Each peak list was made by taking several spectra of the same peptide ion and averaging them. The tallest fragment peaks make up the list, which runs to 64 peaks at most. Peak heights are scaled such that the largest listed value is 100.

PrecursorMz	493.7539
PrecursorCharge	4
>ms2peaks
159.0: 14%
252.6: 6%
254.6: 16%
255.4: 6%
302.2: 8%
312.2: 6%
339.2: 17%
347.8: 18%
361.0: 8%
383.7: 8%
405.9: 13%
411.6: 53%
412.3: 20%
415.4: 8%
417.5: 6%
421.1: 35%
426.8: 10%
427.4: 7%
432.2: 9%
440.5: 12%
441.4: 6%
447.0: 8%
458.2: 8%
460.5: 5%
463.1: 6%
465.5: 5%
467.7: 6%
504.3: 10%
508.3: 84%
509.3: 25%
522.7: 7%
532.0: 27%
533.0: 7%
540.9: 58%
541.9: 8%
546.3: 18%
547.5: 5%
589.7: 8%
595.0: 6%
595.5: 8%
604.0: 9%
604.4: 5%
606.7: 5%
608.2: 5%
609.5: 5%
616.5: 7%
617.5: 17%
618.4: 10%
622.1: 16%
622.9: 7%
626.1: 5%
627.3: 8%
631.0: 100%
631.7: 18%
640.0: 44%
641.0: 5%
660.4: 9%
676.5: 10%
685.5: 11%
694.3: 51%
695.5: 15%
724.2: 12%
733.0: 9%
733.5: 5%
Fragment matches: 631.0 = b12-H2O++; 508.3 = y4; 540.9 = b10++; 411.6 = y3; 694.3 = y5; 640.0 = b12++; 532.0 = b10-H2O++; 509.3 = y4 13C; 347.8 = y5++; 159.0 = imm W; 440.5 = b8++; 685.5 = y11++; 504.3 = b5; 676.5 = y11-H2O++ or y5-H2O; 733.0 = b13++; 604.0 = y10++; 447.0 = y7++; 589.7 = b11++; 312.2 = y2
Leading candidate: HTGAHVYISNPTWPVHR 99%
Molecular formula: C90H130N28O23 | Calculated monoisotopic mass: 1970.9864 Da | Share of listed intensity explained: 56% | Protein match: Aspartate aminotransferase, cytoplasmic (aat2, O42652) | Residues: 126-142 | Residues whose order the peaks leave open: H1-H5, S9-N10, H16-R17

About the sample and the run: The sample was obtained from Schizosaccharomyces pombe. Fragmentation type: CID. Fragment tolerance: 0.5 m/z.